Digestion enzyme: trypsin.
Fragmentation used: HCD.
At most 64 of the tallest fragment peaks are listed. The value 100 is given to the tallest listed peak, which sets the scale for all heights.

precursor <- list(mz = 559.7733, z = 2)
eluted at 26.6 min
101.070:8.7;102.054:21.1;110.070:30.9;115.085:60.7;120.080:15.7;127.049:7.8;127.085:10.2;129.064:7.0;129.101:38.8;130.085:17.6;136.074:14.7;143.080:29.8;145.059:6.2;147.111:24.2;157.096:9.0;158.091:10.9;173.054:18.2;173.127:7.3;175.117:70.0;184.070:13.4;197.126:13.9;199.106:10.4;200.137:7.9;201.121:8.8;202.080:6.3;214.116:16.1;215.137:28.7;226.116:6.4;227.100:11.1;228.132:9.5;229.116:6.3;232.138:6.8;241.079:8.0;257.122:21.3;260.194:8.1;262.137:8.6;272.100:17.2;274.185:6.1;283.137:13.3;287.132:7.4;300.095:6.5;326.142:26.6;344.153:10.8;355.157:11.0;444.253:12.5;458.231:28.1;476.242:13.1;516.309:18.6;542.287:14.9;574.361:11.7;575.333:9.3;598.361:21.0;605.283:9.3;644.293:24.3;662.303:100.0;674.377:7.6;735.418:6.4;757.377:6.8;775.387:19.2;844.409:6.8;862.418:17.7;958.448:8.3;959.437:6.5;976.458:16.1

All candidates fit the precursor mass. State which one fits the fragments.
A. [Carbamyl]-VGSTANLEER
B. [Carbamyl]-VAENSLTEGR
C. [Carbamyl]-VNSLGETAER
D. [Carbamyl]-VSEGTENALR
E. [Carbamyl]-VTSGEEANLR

Answer C: [Carbamyl]-VNSLGETAER.

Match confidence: near certain
Ion assignments: 662.30 y6+; 175.12 y1+; 115.09 a1+; 143.08 b1+; 458.23 y4-H2O+; 326.14 b3-H2O+; 644.29 y6-H2O+; 257.12 b2+; 102.05 immonium E; 775.39 y7+; 862.42 y8+; 976.46 y9+; 184.07 int. NS-H2O; 476.24 y4+; 158.09 y1-NH3+; 344.15 b3+; 605.28 y5+; 201.12 int. SL; 958.45 y9-H2O+; 287.13 y2-NH3+; 173.13 int. SL-CO; 757.38 y7-H2O+; 844.41 y8-H2O+; 959.44 y9-NH3+; 202.08 int. NS